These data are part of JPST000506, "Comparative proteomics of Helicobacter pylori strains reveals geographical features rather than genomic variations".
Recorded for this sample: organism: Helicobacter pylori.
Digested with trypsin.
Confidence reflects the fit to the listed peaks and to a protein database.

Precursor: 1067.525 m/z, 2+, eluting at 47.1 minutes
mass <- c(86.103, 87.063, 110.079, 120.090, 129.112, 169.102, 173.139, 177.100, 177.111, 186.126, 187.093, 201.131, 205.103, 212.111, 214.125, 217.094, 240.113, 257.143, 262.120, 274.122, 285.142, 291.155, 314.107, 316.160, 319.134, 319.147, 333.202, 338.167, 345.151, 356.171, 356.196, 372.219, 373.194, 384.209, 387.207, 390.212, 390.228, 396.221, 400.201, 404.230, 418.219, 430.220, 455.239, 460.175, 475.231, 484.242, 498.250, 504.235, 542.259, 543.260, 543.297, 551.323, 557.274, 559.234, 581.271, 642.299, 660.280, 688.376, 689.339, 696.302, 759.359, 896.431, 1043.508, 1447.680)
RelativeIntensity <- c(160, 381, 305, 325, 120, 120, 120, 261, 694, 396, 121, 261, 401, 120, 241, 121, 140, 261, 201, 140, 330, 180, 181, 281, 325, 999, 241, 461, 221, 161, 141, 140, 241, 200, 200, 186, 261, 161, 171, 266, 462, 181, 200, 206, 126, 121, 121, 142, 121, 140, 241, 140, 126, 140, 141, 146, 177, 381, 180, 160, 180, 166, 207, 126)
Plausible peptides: unassigned